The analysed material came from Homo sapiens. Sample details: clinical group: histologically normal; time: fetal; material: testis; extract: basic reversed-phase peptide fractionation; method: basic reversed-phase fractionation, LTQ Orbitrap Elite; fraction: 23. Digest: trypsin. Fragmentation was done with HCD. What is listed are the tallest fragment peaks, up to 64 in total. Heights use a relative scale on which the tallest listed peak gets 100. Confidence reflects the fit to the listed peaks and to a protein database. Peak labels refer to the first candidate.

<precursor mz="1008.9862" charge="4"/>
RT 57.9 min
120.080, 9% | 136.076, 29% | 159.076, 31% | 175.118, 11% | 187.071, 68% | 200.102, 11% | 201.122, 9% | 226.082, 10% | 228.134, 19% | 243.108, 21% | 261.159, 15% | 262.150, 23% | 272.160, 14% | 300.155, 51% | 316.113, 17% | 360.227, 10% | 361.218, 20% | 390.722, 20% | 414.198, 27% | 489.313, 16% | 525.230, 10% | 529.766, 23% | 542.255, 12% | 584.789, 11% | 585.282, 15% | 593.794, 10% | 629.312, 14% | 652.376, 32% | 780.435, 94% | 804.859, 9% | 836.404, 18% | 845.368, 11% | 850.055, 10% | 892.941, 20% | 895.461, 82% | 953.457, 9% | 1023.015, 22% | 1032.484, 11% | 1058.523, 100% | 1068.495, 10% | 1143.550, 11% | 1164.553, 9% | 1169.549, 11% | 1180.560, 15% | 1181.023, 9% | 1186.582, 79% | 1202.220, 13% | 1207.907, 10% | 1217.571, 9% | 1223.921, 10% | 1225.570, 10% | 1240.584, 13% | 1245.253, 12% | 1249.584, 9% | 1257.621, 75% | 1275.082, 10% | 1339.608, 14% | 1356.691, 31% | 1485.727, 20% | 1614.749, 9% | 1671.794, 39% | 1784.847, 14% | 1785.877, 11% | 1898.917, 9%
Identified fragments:
y1	175.118
y2	262.150
y3	361.218
y4	489.313
y5	652.376
y7	780.435
y7²⁺	390.722
y8	895.461
y9	1058.523
y9²⁺	529.766
y10	1186.582
y10²⁺	593.794
y11	1257.621
y11²⁺	629.312
y12	1356.691
y13	1485.727
y15	1671.794
y15²⁺	836.404
y16²⁺	892.941
y18²⁺	1023.015
y30³⁺	1164.553
y32³⁺	1245.253
b2	187.071
b3	300.155
b4	414.198
b5	542.255
y10-NH3	1169.549
y10-H2O²⁺	584.789
y10-NH3²⁺	585.282
y11-NH3	1240.584
b5-NH3	525.230
a2	159.076
a3	272.160
int(AQ)	200.102
int(IN)	228.134
int(NQ)	243.108
int(FL)	261.159
int(GEE)	316.113
int(VFL)	360.227
immonium F	120.080
immonium Y	136.076
Top hit: DAINQGM(ox)DEELERDEKVFLLGEEVAQYDGAYKVSR - confident
Backbone bonds with an ion: 19 of 34
Taxon: Homo sapiens